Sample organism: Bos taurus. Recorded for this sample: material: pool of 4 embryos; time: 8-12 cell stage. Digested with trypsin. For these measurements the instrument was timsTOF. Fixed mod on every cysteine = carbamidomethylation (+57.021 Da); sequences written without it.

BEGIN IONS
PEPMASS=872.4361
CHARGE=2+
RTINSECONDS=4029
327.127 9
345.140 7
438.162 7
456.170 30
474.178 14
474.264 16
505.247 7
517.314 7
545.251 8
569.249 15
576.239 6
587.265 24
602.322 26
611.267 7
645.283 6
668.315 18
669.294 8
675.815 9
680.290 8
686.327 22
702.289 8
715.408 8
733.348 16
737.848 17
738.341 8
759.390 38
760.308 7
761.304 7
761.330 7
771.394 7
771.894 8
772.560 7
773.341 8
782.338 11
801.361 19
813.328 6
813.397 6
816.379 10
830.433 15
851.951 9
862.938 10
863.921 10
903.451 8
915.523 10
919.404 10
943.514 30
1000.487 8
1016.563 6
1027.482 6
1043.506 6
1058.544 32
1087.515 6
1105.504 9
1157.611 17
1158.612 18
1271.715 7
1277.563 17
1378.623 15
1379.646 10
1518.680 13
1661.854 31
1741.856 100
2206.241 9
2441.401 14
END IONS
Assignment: EQSELVDLAENIQQK, high
Molecular formula: C73H122N20O29
Calculated mass: 1742.8687 Da
Precursor mass error: -6.3 ppm
Bonds covered: 7 of 14
Species: Bos taurus
Stretches of unproven order: E1-S3, E10-K15
Peaks accounted for: b3-H2O 327.127, b3 345.140, b4-H2O 456.170, b4 474.178, b5-H2O 569.249, b5 587.265, b6-H2O 668.315, b6 686.327, y6 759.390, b7 801.361, y7-NH3 813.397, y7 830.433, prec-NH3^2 863.921, y8 943.514, y9 1058.544, y10 1157.611, y10 isotope 1158.612